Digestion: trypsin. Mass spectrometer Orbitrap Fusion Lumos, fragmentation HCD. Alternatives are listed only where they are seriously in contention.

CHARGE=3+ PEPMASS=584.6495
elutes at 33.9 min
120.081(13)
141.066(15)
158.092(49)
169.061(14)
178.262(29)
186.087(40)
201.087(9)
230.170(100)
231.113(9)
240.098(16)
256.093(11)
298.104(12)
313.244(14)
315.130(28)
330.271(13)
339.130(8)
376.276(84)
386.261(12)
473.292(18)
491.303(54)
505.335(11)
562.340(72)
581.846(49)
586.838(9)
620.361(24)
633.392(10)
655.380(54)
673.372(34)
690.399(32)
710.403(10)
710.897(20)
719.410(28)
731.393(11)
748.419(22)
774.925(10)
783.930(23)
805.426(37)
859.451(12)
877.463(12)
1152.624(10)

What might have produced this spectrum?
NAEQFK[TMT6plex]DQADK[TMT6plex] [99%]

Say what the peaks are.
[(376.28, "y1"), (491.30, "y2"), (562.34, "y3"), (690.40, "y4"), (805.43, "y5"), (581.85, "y6^2"), (655.38, "y7^2"), (719.41, "y8^2"), (783.93, "y9^2"), (186.09, "b2"), (315.13, "b3"), (473.29, "y2-H2O"), (673.37, "y4-NH3"), (710.40, "y8-H2O^2"), (710.90, "y8-NH3^2"), (774.93, "y9-H2O^2"), (169.06, "b2-NH3"), (298.10, "b3-NH3"), (158.09, "a2"), (201.09, "int AE"), (505.34, "int FK[TMT6plex]"), (620.36, "int FK[TMT6plex]D"), (633.39, "int QFK[TMT6plex]"), (748.42, "int QFK[TMT6plex]D"), (120.08, "F immonium"), (230.17, "tag ion")]